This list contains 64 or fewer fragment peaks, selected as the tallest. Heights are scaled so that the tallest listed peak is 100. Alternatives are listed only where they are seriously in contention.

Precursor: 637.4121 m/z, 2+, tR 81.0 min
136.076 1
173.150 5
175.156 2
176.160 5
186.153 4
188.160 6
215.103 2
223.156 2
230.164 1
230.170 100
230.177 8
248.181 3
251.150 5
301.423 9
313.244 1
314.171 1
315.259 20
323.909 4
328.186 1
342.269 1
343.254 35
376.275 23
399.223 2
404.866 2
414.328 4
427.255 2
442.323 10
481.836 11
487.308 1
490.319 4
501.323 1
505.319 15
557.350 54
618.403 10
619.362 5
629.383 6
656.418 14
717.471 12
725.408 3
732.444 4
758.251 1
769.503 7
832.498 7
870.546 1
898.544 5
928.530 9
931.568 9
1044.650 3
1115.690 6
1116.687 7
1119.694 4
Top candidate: [TMT6plex]-LVDVLEK[TMT6plex] (possible); alternatively [TMT6plex]-IVDVIEK[TMT6plex] (possible)
What each peak is for the first candidate:
int(VD)	215.10
tag ion	230.17
int(VDV)	314.17
a(1)	315.26
int(DVL)	328.19
b(1)	343.25
y(1)	376.28
a(2)	414.33
int(VDVL)	427.26
b(2)	442.32
y(2)-H2O	487.31
y(2)	505.32
b(3)	557.35
y(3)	618.40
b(4)	656.42
y(4)	717.47
b(5)	769.50
y(5)	832.50
a(6)	870.55
b(6)	898.54
y(6)	931.57
Further peaks fit a co-eluting peptide: [TMT6plex]-LGTQLADLHLENK[TMT6plex] (3+), giving y(2) 490.32, b(3) 501.32, y(3) 619.36, b(4) 629.38, y(4) 732.44, b(7) 928.53

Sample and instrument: The sample material stems from Mus musculus. Experimental condition: run type: fraction series; material: hippocampus; time: 12 months of age; extract: RIPA-insoluble fraction (8 M urea, 2% SDS); tmt mix: wild type and N40K transgenic; fraction: 15. Peptides were produced with trypsin as the protease. MS/MS on Q Exactive HF, fragmentation by HCD.